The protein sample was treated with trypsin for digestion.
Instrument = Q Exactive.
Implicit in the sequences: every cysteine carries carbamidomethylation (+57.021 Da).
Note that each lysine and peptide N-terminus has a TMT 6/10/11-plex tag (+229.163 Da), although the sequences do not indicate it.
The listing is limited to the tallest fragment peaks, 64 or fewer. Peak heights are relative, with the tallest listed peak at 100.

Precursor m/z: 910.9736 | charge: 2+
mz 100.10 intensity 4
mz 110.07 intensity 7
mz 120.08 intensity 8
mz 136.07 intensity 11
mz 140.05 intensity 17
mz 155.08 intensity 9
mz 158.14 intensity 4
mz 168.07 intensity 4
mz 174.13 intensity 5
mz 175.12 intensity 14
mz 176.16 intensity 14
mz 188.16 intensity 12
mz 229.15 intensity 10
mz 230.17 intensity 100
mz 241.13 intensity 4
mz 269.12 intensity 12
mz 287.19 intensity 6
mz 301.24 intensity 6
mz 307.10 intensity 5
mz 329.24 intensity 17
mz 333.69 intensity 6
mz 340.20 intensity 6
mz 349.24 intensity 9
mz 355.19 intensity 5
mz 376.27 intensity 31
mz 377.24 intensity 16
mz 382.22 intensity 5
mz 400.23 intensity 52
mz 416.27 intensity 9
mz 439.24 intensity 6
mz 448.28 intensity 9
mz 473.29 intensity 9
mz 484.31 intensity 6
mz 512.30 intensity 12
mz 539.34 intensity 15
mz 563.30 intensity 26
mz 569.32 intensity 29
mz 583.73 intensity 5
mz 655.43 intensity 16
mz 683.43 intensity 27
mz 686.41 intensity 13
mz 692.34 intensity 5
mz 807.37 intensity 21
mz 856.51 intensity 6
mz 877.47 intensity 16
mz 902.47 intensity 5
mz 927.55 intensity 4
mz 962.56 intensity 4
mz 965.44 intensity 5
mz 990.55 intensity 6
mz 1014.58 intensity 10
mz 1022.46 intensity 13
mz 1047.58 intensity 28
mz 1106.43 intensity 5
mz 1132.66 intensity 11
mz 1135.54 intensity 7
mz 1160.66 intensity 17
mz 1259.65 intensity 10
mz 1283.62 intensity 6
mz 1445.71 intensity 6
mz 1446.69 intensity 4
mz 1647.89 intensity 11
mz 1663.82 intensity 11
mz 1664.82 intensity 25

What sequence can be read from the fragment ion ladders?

The precursor is at m/z 910.9736, its charge is 2+, and its neutral mass is 1819.933 Da.

Take water plus a proton (19.018) as the start and read the y series from the C-terminus:
y1 376.27: +357.25 = K(+229.16)
y2 539.34: +163.07 = Y
y3 686.41: +147.07 = F
y5 856.51: +170.10 = possibly A + V, or G + L/I
y6 927.55: +71.04 = A
y7 1014.58: +87.03 = S
Gap from the last y ion to MH+: 806.36 = residues left unassigned

From the N-terminus, the b series, with one proton (1.007) as its origin:
b1 377.24: +376.23 = F with the terminal +229.16
b2 448.28: +71.04 = A
b3 563.30: +115.02 = D
b4 692.34: +129.04 = E
b5 807.37: +115.03 = D
b7 965.44: +158.07 = possibly A + S, or G + T
b8 1022.46: +57.02 = G
b9 1135.54: +113.08 = L/I
Last b ion to MH+ minus water: 667.39 = residues left unassigned

The peptide that matches is FADEDSAGLFYK, with a calculated mass of 1819.940 Da. The ladders do not distinguish L from I.

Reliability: 99%
Peak identities: 120.08 -> imm(F); 136.07 -> imm(Y); 230.17 -> cleaved tag; 349.24 -> a1; 376.27 -> y1; 377.24 -> b1; 448.28 -> b2; 539.34 -> y2; 563.30 -> b3; 686.41 -> y3; 692.34 -> b4; 807.37 -> b5; 856.51 -> y5; 902.47 -> precursor-NH3++; 927.55 -> y6; 965.44 -> b7; 1014.58 -> y7; 1022.46 -> b8; 1135.54 -> b9